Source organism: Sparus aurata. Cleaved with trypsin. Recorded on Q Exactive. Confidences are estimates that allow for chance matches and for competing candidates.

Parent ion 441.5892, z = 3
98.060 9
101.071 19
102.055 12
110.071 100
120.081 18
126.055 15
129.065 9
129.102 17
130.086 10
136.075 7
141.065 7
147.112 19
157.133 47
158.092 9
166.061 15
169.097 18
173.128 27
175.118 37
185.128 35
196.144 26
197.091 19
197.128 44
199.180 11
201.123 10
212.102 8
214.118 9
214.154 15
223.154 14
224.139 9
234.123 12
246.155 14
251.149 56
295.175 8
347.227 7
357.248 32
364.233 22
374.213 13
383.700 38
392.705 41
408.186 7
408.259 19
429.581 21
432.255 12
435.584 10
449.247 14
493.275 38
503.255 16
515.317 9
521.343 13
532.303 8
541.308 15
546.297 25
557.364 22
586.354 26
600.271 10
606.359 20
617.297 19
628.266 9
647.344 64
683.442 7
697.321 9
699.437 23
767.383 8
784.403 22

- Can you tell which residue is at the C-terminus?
  That is arginine (R).

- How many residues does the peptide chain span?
  12 amino acid residues.

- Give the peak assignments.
  101.071 (a1) | 110.071 (H immonium) | 158.092 (y1-NH3) | 175.118 (y1) | 214.154 (a2) | 224.139 (b2-H2O) | 295.175 (b3-H2O) | 383.700 (y7-H2O^2) | 392.705 (y7^2) | 408.259 (b4-H2O) | 432.255 (y4) | 435.584 (precursor-H2O^3) | 449.247 (y8^2) | 521.343 (b5-H2O) | 532.303 (y10-H2O^2) | 541.308 (y10^2) | 546.297 (y5) | 647.344 (y6) | 767.383 (y7-NH3) | 784.403 (y7)

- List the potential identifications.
  * QLALLHTNSAVR (near certain, 99%)
Probable co-eluting peptide: IHIELPNEQAR, 3+, precursor 440.57. Ions: 246.155 (y2) | 251.149 (b2) | 364.233 (b3) | 374.213 (y3) | 493.275 (b4) | 503.255 (y4) | 606.359 (b5) | 617.297 (y5)